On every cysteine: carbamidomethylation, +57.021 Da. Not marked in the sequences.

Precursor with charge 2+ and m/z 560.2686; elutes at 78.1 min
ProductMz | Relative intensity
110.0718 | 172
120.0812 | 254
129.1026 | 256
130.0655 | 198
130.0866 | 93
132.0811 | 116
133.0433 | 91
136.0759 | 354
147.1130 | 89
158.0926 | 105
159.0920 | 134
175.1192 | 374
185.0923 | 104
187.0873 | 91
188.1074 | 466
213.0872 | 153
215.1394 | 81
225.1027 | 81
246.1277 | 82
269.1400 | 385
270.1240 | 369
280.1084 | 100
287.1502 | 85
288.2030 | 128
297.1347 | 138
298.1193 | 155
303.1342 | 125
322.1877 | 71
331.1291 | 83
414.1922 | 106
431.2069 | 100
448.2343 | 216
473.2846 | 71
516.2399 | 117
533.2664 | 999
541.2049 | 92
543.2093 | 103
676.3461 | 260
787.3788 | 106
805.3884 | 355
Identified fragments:
175.1192 y(1) +R
288.2030 y(2) +L
448.2343 y(3) +C
676.3461 y(5) +DL
805.3884 y(6) +E
158.0926 y(1)-NH3
431.2069 y(3)-NH3
787.3788 y(6)-H2O
297.1347 b(2)-H2O
298.1193 b(2)-NH3
541.2049 b(4)-H2O
287.1502 a(2)
133.0433 imm. C(cam)
159.0920 imm. W
Interpretation: QWEDLCLR
Confidence: 99%
Other contenders: none in contention
Calculated monoisotopic mass: 1118.5179 Da
Precursor mass error: +4.3 ppm
Explained intensity: 31%
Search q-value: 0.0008
Protein match: Nesprin-2 (Syne2, Q6ZWQ0)
Location: 5884-5891
Measured neutral mass: 1118.523 Da
Order not fixed by the main ion series: Q1-W2, D4-L5

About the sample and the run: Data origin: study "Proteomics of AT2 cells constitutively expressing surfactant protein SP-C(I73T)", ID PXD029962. The sample is from Mus musculus. Protein digestion was performed with trypsin. How were the spectra acquired? On Q Exactive HF, using HCD.